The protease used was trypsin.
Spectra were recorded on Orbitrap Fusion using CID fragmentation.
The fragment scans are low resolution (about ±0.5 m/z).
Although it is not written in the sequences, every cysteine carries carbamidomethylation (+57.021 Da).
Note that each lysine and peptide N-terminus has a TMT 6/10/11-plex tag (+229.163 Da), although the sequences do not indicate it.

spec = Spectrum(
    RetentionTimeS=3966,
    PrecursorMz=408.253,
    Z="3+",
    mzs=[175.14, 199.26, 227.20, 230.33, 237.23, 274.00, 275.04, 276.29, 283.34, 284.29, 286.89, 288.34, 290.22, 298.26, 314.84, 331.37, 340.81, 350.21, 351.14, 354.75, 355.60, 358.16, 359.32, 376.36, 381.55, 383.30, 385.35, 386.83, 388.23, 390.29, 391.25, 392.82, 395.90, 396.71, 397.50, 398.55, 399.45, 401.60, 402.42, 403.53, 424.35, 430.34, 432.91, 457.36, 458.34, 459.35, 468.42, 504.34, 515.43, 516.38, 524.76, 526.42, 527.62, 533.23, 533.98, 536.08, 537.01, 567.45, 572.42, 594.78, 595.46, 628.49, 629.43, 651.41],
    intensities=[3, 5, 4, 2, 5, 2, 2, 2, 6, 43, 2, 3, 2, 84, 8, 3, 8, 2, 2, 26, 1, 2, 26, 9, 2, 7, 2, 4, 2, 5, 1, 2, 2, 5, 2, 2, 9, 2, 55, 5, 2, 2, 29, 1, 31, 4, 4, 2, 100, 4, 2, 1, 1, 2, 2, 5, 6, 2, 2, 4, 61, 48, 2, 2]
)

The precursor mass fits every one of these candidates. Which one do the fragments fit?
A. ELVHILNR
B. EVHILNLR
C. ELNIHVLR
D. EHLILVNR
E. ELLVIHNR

Answer: B
Matched b and y ion counts: 8 for A, 15 for B, 8 for C, 5 for D and 5 for E.

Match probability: 0.99
Peaks accounted for: y1 175.14; y2 288.34; b3^2+ 298.26; y5^2+ 314.84; a1 331.37; b4^2+ 354.75; b1 359.32; y6^2+ 383.30; y3-17 385.35; a2 430.34; y7^2+ 432.91; b2 458.34; b6^2+ 468.42; y4 515.43; y4 13C 516.38; b3 595.46; y5 628.49; y5 13C 629.43